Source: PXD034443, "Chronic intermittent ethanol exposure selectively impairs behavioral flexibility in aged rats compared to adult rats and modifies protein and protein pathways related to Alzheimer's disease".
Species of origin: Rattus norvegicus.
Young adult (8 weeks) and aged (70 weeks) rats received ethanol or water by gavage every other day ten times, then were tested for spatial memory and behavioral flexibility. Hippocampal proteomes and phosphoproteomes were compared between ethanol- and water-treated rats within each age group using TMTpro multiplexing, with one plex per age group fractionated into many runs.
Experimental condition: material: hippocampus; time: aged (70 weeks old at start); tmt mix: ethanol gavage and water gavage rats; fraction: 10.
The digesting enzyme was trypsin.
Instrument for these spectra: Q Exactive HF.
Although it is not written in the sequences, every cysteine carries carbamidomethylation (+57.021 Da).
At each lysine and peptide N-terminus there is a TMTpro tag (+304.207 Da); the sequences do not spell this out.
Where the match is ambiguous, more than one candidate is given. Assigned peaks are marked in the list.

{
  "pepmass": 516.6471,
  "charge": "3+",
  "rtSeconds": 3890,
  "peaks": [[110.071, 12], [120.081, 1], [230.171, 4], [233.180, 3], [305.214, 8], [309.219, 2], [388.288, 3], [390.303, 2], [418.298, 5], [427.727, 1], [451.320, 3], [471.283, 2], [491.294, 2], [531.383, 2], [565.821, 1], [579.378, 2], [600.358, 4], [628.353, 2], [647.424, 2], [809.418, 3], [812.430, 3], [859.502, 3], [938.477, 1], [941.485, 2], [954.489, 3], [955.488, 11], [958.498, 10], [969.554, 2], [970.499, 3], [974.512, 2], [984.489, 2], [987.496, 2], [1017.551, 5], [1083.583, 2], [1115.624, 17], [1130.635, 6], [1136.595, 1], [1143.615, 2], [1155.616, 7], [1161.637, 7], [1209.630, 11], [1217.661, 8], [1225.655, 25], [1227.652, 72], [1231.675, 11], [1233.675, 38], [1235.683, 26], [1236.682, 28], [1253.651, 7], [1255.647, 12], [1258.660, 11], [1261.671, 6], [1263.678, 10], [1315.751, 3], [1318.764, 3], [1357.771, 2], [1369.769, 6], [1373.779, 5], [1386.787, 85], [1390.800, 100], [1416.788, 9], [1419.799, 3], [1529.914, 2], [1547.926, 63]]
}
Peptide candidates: no confident match
Precursor neutral mass: 1546.919 Da